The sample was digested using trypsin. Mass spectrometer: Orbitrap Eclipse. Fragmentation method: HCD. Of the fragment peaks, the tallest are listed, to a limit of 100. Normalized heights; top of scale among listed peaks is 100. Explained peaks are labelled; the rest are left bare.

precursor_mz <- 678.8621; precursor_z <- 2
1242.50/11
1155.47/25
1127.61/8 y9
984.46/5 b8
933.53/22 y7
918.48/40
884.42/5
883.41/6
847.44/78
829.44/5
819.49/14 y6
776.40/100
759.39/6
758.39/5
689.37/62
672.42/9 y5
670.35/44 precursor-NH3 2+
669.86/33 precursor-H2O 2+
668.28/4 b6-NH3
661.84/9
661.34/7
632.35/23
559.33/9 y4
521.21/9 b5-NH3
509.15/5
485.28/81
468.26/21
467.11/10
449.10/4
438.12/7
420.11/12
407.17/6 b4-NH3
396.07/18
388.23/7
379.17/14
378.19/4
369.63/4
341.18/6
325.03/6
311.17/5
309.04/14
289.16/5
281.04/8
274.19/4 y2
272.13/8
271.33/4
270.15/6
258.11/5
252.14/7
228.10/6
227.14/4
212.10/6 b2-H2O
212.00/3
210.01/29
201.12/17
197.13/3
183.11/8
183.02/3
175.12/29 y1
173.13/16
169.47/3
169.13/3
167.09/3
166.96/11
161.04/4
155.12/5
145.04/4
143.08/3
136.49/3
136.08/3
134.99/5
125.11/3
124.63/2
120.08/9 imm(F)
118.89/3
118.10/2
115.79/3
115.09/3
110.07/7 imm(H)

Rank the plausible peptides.
QTGHNFLWVVR, secure, 99%

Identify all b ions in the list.
b8.

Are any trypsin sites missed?
None were missed.

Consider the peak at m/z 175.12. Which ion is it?
That's y1 at m/z 175.12, in other words the last residue (R), charge 1+.

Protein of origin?
UDP-glycosyltransferase 74D1 (UGT74D1, Q9SKC5), residues 297 to 307; the same sequence is also encoded elsewhere (other genes: 2).